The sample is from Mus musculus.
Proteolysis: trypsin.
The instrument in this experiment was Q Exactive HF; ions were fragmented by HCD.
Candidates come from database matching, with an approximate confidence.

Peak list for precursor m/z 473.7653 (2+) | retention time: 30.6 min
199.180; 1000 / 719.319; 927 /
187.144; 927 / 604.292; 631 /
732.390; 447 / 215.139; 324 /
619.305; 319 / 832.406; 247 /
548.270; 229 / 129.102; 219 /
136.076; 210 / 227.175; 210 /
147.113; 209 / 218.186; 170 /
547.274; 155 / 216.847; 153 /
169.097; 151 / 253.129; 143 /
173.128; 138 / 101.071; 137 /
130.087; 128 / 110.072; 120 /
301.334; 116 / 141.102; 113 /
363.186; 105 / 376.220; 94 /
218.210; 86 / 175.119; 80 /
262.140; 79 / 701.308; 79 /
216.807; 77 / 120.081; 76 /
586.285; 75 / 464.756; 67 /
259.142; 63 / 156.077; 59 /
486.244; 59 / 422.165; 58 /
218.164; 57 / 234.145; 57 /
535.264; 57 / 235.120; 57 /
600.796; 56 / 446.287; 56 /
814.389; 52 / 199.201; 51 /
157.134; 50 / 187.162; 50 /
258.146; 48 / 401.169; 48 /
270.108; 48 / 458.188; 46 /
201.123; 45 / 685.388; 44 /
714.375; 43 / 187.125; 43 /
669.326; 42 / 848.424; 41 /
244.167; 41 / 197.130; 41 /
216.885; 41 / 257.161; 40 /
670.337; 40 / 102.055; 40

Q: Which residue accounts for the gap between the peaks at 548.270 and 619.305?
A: Difference 71.035, in line with alanine (A) (residue mass 71.037).

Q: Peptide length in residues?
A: Peptide length = 9 residues.

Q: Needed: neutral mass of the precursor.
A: (m/z − 1.00728) × 2 = 945.516 Da.

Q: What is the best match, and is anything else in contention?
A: TLLAGDTQK [very strong]

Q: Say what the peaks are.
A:
ion	m/z
immonium Q	101.071
y1-H2O	129.102
y1-NH3	130.087
y1	147.113
a2	187.144
b2-H2O	197.130
b2	215.139
y2-H2O	257.161
y2-NH3	258.146
y3	376.220
p-H2O++	464.756
y5	548.270
y6	619.305
y7-H2O	714.375
y7	732.390
Likely interfering peptide: LLDGPSTDK, charge 2, m/z 473.25; its peaks: b2 227.175, y2 262.140, y3 363.186, y5 547.274, y6 604.292, y7 719.319, y8 832.406